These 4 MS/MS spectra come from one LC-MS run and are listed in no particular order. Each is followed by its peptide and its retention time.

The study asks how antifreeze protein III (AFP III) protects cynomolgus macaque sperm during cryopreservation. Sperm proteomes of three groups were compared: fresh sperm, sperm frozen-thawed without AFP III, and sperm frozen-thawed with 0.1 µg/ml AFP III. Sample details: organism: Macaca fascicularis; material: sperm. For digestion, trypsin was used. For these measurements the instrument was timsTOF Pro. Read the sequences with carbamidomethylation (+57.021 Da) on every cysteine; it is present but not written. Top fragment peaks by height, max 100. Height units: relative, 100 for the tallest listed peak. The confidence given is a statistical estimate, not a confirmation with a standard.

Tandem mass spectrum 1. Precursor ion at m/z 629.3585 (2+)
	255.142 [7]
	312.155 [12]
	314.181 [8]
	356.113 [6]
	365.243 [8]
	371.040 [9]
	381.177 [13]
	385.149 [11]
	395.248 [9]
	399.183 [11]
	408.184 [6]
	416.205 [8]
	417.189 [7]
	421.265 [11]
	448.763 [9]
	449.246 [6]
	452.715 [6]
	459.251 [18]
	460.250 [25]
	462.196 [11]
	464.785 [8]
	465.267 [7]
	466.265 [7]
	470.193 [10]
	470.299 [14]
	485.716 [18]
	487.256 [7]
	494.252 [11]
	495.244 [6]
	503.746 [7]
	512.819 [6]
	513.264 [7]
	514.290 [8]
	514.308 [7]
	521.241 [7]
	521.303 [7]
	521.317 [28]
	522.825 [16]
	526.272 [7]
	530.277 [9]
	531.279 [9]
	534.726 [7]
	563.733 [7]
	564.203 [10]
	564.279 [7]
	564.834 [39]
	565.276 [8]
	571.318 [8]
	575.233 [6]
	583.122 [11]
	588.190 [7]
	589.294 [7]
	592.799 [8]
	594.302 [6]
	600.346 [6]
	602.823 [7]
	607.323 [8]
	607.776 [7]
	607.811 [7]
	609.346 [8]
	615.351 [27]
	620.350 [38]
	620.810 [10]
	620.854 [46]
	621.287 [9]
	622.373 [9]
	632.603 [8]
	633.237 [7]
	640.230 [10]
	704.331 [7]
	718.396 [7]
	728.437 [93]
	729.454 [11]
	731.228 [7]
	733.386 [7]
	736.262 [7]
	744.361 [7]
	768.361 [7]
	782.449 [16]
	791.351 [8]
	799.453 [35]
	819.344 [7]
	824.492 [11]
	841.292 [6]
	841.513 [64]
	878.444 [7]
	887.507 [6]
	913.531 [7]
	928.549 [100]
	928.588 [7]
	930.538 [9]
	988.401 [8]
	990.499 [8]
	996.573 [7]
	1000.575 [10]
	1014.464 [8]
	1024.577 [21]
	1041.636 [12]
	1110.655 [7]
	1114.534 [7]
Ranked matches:
  ESLSLLRPQSK [99%]
Peak labels: 459.251 = y_4+, 615.351 = y_5+, 728.437 = y_6+, 841.513 = y_7+, 421.265 = y_7++, 928.549 = y_8+, 464.785 = y_8++, 1041.636 = y_9+, 521.317 = y_9++, 564.834 = y_10++, 417.189 = b_4+, 530.277 = b_5+, 799.453 = b_7+, 448.763 = b_8++, 1024.577 = b_9+, 824.492 = y_7-NH3+, 512.819 = y_9-NH3++, 1110.655 = y_10-H2O+, 312.155 = b_3-H2O+, 399.183 = b_4-H2O+, 782.449 = b_7-NH3+, 996.573 = a_9+, 620.350 = parent-H2O++, 620.854 = parent-NH3++
Retention time: 16.2 min

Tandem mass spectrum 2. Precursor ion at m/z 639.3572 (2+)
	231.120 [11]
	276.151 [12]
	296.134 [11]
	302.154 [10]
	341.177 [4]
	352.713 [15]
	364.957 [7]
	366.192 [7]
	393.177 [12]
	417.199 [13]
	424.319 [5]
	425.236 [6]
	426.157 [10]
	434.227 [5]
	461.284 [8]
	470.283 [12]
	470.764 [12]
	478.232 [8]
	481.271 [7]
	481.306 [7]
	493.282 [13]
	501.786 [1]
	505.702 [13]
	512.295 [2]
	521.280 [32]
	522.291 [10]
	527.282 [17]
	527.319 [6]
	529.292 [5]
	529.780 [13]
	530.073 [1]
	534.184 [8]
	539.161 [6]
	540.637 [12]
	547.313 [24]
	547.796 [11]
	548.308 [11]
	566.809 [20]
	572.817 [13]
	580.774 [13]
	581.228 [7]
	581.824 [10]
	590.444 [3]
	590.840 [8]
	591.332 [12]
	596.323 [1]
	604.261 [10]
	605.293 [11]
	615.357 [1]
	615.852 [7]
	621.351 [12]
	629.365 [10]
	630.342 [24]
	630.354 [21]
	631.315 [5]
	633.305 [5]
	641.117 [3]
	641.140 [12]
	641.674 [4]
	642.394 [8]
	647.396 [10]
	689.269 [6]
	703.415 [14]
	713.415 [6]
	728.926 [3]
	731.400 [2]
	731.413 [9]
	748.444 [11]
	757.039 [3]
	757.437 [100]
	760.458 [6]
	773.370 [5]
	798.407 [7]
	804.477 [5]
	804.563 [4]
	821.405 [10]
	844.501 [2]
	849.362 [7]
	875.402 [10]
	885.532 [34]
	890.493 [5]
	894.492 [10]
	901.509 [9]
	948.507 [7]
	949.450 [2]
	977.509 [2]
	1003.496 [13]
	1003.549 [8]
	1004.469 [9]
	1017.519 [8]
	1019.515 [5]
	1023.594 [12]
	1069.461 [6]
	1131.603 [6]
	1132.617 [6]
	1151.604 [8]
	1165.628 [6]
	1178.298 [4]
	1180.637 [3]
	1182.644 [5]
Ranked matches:
  PSAHKPLLGTEK [99%]
Peak labels: 276.151 = y_2+, 434.227 = y_4+, 547.313 = y_5+, 757.437 = y_7+, 885.532 = y_8+, 1180.637 = y_11+, 590.840 = y_11++, 393.177 = b_4+, 521.280 = b_5+, 731.413 = b_7+, 844.501 = b_8+, 901.509 = b_9+, 501.786 = b_10++, 1131.603 = b_11+, 417.199 = y_4-NH3+, 529.292 = y_5-H2O+, 642.394 = y_6-H2O+, 581.824 = y_11-H2O++, 713.415 = b_7-H2O+, 493.282 = b_10-NH3++, 703.415 = a_7+, 630.354 = parent-H2O++, 296.134 = internal-SAH
Retention time: 8.3 min

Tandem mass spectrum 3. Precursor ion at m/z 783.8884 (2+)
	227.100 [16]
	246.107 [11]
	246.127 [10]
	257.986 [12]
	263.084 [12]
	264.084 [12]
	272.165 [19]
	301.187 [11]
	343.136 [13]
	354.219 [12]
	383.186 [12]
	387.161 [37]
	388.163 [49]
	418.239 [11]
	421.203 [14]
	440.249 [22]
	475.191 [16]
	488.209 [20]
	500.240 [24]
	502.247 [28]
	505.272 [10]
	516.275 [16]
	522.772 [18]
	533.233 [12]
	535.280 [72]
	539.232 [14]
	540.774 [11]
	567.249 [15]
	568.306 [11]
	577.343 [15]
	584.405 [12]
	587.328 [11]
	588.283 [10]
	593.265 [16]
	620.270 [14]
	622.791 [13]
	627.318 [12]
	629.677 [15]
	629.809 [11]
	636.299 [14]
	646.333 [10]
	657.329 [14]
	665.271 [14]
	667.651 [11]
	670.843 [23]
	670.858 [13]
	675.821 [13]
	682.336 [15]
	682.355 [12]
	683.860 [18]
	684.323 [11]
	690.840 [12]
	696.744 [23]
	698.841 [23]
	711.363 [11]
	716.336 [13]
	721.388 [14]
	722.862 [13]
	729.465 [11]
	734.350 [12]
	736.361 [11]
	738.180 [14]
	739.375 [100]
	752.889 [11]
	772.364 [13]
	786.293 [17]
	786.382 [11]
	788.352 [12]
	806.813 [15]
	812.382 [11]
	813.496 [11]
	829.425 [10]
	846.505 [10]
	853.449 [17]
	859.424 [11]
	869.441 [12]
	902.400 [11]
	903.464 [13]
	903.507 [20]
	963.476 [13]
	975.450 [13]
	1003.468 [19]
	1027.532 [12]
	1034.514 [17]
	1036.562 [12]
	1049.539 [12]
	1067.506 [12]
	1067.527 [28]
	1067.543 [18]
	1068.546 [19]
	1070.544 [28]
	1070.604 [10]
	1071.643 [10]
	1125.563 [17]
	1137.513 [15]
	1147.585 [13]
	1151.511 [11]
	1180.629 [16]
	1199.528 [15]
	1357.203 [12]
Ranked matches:
  AEWISQLGFPQYK [99%]
Peak labels: 535.280 = y_4+, 682.355 = y_5+, 739.375 = y_6+, 1067.543 = y_9+, 1180.629 = y_10+, 683.860 = y_11++, 387.161 = b_3+, 500.240 = b_4+, 421.203 = y_3-NH3+, 963.476 = y_8-NH3+, 1049.539 = y_9-H2O+, 1068.546 = y_9+ isotope
Retention time: 59.2 min

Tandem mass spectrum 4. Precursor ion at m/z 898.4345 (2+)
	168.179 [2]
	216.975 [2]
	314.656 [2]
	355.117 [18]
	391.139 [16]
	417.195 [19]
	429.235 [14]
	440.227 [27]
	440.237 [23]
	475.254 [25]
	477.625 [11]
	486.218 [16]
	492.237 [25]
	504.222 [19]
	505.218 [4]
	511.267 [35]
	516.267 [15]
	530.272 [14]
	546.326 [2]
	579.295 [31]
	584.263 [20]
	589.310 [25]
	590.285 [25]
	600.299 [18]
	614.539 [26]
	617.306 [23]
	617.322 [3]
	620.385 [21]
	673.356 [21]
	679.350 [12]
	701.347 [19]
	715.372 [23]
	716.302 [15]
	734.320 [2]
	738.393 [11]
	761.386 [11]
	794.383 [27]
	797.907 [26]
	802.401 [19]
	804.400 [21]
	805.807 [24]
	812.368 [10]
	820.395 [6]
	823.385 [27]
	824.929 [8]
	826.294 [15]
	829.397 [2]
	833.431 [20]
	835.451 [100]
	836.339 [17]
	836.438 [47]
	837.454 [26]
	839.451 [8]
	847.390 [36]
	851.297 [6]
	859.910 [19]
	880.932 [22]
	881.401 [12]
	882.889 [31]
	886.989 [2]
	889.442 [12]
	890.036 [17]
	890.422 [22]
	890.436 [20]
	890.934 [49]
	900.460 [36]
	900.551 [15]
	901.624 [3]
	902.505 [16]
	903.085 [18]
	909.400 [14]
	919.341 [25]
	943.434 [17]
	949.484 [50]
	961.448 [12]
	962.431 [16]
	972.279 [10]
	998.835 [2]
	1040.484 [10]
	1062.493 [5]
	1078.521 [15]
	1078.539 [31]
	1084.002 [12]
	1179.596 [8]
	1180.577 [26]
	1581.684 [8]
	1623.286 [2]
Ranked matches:
  STSDLLTENPQVAQHR [99%]
Peak labels: 440.237 = y_3+, 511.267 = y_4+, 738.393 = y_6+, 835.451 = y_7+, 949.484 = y_8+, 475.254 = y_8++, 1078.539 = y_9+, 1179.596 = y_10+, 590.285 = y_10++, 804.400 = y_14++, 391.139 = b_4+, 504.222 = b_5+, 617.322 = b_6+, 847.390 = b_8+, 961.448 = b_9+, 486.218 = b_5-H2O+, 829.397 = b_8-H2O+, 943.434 = b_9-H2O+, 1040.484 = b_10-H2O+, 802.401 = b_15-H2O++, 589.310 = a_6+, 889.442 = parent-H2O++, 417.195 = internal-TSDL
Retention time: 14.0 min